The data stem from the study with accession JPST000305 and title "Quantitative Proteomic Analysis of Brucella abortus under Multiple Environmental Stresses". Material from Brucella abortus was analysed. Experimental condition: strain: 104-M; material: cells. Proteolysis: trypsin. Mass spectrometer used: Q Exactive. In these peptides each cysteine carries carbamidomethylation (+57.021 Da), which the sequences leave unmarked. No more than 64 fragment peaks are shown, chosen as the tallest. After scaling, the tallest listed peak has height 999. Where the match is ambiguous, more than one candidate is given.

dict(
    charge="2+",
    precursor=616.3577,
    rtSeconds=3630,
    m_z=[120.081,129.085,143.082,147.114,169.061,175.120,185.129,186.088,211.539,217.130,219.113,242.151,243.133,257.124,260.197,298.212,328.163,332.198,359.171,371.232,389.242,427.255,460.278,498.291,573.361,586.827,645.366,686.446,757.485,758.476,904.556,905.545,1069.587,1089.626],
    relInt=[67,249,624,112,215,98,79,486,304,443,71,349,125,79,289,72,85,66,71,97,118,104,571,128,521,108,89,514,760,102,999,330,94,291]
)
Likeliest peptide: AAGQFALIAEIK
Est. probability: 0.99
Modified residues: none; Elemental formula: C57H94N14O16; Theoretical neutral mass: 1230.6972 Da; Share of listed intensity explained: 70%; Cleavages seen: 9 of 11; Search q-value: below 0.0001; Observed mass: 1230.701 Da
Fragment assignments: F immonium (120.081); b2 (143.082); y1 (147.114); int(AL) (185.129); int(GQ) (186.088); int(FA) (219.113); int(EI) (243.133); int(AGQ) (257.124); y2 (260.197); int(ALI) (298.212); b4 (328.163); int(FAL) (332.198); y3-H2O (371.232); y3 (389.242); int(LIAE) (427.255); y4 (460.278); y5 (573.361); y6 (686.446); y7 (757.485); y8 (904.556); y10 (1089.626)